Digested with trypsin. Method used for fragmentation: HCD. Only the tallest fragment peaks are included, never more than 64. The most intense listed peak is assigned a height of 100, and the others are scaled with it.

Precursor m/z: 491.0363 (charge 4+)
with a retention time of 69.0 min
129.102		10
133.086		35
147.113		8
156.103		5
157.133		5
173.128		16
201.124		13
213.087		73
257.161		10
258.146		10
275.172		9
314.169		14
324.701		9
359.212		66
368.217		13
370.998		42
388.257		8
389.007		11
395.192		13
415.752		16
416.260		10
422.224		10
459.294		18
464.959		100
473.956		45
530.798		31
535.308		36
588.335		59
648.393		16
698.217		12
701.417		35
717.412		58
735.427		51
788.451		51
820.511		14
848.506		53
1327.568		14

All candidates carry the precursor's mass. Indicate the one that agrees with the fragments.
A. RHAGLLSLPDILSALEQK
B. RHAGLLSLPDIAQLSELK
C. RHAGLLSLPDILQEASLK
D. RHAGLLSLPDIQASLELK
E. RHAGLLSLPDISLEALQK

Candidate E: RHAGLLSLPDISLEALQK.

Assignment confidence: firm, 99%
Annotated peaks: 129.102 -> y_1-H2O+ | 147.113 -> y_1+ | 173.128 -> LS-CO internal | 201.124 -> LS internal | 213.087 -> PD internal | 257.161 -> y_2-H2O+ | 258.146 -> y_2-NH3+ | 275.172 -> y_2+ | 314.169 -> LEA internal | 324.701 -> b_6++ | 359.212 -> b_7-H2O++ | 368.217 -> b_7++ | 388.257 -> y_3+ | 415.752 -> b_8-H2O++ | 422.224 -> b_4+ | 459.294 -> y_4+ | 530.798 -> b_10++ | 535.308 -> b_5+ | 588.335 -> y_5+ | 648.393 -> b_6+ | 701.417 -> y_6+ | 717.412 -> b_7-H2O+ | 735.427 -> b_7+ | 788.451 -> y_7+ | 820.511 -> a_8+ | 848.506 -> b_8+